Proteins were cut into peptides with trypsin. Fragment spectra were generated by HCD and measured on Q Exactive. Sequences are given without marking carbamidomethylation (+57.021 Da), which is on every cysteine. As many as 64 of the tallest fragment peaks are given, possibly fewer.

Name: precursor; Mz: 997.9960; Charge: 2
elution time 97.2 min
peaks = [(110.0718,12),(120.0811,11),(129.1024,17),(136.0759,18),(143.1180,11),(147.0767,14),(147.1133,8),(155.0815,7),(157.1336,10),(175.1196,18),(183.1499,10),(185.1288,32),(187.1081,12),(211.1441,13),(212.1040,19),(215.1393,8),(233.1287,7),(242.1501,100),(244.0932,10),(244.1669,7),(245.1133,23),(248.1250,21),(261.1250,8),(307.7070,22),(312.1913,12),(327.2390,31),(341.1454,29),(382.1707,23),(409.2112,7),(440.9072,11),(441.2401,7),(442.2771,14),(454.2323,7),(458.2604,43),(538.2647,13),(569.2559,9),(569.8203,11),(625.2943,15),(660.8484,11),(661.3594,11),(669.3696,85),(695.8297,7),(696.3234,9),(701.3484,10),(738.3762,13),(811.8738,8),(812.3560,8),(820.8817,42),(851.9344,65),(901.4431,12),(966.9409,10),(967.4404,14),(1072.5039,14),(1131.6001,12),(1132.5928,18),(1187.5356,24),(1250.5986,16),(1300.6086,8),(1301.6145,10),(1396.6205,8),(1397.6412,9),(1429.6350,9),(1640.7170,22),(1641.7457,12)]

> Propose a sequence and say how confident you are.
{"ALGLPNEIDGNYLSGVHPE": 0.99}

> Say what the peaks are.
b3 at 242.1501 | y15^2 at 820.8817 | b2 at 185.1288 | internal-PNE at 341.1454 | y11 at 1187.5356 | y3 at 382.1707 | y2 at 245.1133 | imm Y at 136.0759 | y6 at 625.2943 | y10 at 1072.5039 | y5 at 538.2647 | y7 at 738.3762 | imm H at 110.0718 | y8 at 901.4431 | y12 isotope at 1301.6145 | a2 at 157.1336 | internal-PNEID at 569.2559 | y15-18^2 at 811.8738 | y12 at 1300.6086 | internal-LPNE at 454.2323